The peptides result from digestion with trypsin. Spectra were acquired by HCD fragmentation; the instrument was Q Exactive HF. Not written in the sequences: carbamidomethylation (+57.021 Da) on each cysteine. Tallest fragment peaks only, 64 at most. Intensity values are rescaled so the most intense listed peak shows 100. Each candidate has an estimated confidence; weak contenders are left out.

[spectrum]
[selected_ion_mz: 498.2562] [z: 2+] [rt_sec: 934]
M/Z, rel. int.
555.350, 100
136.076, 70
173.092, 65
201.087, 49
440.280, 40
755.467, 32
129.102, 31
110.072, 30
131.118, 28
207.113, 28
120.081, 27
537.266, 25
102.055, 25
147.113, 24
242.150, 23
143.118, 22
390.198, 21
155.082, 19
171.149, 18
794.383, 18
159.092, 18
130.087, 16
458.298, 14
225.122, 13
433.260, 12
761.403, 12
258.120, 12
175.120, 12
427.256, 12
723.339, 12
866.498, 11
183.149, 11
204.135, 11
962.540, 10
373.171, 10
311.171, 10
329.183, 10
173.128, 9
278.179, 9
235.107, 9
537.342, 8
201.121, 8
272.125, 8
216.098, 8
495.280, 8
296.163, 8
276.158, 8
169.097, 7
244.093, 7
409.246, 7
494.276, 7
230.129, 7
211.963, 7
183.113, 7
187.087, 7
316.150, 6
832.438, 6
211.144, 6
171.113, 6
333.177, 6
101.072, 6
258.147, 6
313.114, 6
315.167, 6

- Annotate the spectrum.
  147.11 is y1 | 204.14 is y2 | 333.18 is y3 | 761.40 is y7 | 832.44 is y8 | 235.11 is b2 | 129.10 is y1-H2O | 130.09 is y1-NH3 | 315.17 is y3-H2O | 316.15 is y3-NH3 | 207.11 is a2 | 102.06 is imm. E | 136.08 is imm. Y

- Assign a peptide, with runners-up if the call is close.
  #1 YASDILEGK	99%

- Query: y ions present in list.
  y1, y2, y3, y7 and y8.

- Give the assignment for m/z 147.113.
  The peak at m/z 147.113 comes from y1, that is, the last residue (K), charge 1+.

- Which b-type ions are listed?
  b2.

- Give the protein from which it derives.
  Nicotinamide mononucleotide adenylyltransferase (POF1, P25576), residues 187 to 195.